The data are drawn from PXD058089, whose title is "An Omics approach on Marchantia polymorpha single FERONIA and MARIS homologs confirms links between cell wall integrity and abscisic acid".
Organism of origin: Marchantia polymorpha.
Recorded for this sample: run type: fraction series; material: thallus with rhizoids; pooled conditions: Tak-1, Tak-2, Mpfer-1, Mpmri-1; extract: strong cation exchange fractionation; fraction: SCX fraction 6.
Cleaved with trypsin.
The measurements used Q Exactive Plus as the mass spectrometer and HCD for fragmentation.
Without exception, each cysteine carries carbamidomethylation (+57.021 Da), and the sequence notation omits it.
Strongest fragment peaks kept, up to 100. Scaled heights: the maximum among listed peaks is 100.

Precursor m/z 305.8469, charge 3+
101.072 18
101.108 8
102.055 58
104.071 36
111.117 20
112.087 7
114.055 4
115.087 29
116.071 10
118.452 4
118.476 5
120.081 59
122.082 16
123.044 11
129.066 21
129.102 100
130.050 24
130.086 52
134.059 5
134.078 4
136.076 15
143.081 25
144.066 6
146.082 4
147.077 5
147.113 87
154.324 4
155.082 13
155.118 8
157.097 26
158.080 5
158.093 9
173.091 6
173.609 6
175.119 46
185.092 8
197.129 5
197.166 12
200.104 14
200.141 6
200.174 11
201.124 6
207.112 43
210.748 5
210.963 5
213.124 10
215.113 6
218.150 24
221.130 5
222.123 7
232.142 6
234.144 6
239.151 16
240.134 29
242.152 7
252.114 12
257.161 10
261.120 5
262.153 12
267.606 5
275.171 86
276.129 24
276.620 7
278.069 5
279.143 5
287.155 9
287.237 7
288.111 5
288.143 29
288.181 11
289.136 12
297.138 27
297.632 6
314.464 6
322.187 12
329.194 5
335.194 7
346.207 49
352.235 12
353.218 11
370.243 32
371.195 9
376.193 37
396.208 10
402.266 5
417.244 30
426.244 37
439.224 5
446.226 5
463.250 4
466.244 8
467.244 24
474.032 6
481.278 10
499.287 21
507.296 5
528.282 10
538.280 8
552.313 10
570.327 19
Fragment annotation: [(147.11, "y1 +K"), (218.15, "y2 +A"), (275.17, "y3 +G"), (346.21, "y4 +A"), (173.61, "y4 2+"), (417.24, "y5 +A"), (257.16, "b2 +KQ"), (370.24, "b3 +L"), (499.29, "b4 +E"), (570.33, "b5 +A"), (129.10, "y1-H2O"), (130.09, "y1-NH3"), (200.14, "y2-H2O"), (201.12, "y2-NH3"), (528.28, "y6-H2O"), (239.15, "b2-H2O"), (240.13, "b2-NH3"), (120.08, "b2-H2O 2+"), (352.24, "b3-H2O"), (353.22, "b3-NH3"), (481.28, "b4-H2O"), (552.31, "b5-H2O"), (101.11, "a1"), (200.10, "int AAG"), (371.20, "int QLE"), (101.07, "imm. Q"), (102.06, "imm. E")]
Call: KQLEAAGAK
Probability: 0.99
PTMs: none
Mass error: +0.4 ppm
Cleavages seen: 7 of 8
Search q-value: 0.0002